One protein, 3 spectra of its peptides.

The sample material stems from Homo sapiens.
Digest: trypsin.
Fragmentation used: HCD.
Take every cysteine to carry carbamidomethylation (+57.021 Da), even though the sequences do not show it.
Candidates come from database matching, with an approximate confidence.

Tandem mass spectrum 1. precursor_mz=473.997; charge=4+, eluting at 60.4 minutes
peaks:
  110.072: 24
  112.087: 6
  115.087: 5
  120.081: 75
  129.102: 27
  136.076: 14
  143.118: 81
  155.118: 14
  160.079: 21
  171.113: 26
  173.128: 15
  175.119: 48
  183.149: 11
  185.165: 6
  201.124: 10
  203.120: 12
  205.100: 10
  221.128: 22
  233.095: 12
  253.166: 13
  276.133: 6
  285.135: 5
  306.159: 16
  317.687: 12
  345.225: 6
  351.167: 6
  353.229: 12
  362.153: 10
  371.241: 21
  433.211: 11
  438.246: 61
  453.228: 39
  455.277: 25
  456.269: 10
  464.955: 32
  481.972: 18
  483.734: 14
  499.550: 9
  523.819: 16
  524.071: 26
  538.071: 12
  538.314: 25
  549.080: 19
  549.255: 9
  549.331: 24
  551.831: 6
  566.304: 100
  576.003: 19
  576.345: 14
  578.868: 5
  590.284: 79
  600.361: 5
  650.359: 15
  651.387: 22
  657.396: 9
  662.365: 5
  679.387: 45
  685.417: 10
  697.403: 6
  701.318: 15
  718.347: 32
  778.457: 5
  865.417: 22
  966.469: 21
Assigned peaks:
110.072,imm. H
112.087,imm. R-17
120.081,imm. F
143.118,internal GL-28
171.113,internal GL
175.119,y1
205.100,internal MT-28
233.095,internal MT
276.133,internal FQ
285.135,internal HF
306.159,y2
351.167,y5-17^2
433.211,y6^2
438.246,b4-18
453.228,y3
483.734,y7^2
549.255,y8^2
566.304,b5-18
590.284,y4
679.387,b6-18
697.403,b6
701.318,y5-17
718.347,y5
778.457,b7-18
865.417,y6
966.469,y7
Sequences that fit:
1) EGLRQLVMTFQHFMR	0.99

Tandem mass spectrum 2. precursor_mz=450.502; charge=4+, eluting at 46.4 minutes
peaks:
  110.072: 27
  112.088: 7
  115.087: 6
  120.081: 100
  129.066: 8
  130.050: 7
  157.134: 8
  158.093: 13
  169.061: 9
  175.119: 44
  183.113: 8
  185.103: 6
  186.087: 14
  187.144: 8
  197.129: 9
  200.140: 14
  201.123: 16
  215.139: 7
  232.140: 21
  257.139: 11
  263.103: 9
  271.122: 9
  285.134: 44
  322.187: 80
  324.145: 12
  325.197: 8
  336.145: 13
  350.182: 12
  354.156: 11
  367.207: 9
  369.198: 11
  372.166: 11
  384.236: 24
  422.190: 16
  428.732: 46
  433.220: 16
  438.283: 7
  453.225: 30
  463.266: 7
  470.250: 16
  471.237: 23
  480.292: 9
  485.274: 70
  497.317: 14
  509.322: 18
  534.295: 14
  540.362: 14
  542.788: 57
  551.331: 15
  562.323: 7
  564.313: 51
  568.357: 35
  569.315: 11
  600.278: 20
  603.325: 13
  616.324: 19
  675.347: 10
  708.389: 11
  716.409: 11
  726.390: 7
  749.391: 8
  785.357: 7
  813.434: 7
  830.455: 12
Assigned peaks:
110.072,imm. H
112.088,imm. R-17
120.081,imm. F
158.093,y1-17
175.119,y1
183.113,internal VT-18
185.103,y3^2
200.140,a2
201.123,internal VT
232.140,y2
263.103,internal FD
367.207,b3-17
369.198,y3
384.236,b3
428.732,y7^2
453.225,y4-17
463.266,b8-18^2
470.250,y4
480.292,b4-17
485.274,y8^2
497.317,b4
540.362,a5
542.788,y9^2
551.331,b5-17
562.323,y14^3
568.357,b5
569.315,y5
616.324,y10^2
708.389,y12^2
813.434,b7-17
830.455,b7
Sequences that fit:
1) NLRLAFDIMRVTHGR	0.99

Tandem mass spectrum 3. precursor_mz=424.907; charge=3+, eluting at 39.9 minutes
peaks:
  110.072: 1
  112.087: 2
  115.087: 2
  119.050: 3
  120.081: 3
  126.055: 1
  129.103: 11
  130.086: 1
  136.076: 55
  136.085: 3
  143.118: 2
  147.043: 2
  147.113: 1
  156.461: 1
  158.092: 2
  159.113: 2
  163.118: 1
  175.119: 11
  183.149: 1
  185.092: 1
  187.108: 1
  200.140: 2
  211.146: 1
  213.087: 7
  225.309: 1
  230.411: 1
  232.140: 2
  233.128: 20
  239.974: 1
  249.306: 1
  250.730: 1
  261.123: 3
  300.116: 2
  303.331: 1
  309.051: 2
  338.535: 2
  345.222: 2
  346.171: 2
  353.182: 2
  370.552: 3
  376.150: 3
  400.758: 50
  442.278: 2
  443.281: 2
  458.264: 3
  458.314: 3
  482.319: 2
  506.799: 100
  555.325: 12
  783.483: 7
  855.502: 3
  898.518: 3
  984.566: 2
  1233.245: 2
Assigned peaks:
112.087,imm. R-17
136.076,imm. Y
158.092,y1-17
159.113,internal SV-28
175.119,y1
185.092,internal PD-28
187.108,internal SV
213.087,internal PD
232.140,y2
233.128,a2
261.123,b2
345.222,y3
370.552,y10^3
400.758,y7^2
506.799,y9^2
555.325,y10^2
783.483,y7-17
898.518,y8-17
Sequences that fit:
1) YPPDSVRLLGR	0.99

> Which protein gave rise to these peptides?
Histone-lysine N-methyltransferase SMYD3 (SMYD3, Q9H7B4).

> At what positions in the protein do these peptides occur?
YPPDSVRLLGR (97-107), EGLRQLVMTFQHFMR (142-156), NLRLAFDIMRVTHGR (392-406).

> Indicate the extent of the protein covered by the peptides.
41 of 428 residues (10%).